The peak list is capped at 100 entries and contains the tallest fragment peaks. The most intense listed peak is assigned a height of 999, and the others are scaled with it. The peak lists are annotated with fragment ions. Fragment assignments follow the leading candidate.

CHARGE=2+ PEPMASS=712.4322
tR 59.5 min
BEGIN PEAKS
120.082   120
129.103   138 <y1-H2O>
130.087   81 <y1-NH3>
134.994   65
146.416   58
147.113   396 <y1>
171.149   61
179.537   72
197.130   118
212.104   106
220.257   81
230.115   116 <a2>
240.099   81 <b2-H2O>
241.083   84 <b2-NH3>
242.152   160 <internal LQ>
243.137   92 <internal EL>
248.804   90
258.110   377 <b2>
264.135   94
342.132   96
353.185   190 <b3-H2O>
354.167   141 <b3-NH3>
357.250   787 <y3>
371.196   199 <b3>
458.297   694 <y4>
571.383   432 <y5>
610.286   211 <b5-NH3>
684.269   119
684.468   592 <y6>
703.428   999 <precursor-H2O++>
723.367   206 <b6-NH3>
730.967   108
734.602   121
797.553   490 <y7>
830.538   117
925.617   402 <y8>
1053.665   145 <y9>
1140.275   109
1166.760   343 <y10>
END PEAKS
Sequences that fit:
1) QELQQIIITPIK	99%
Calculated mass: 1422.8446 Da; Mass error: +3.7 ppm; Bonds covered: 9 of 11; Protein match: Protein Smaug homolog 2 (SAMD4B, Q5PRF9); Organism: Homo sapiens; Residues the ladder does not order: Q1-E2, P10-I11

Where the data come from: The analysed material came from Homo sapiens. The experiment used HCD for fragmentation.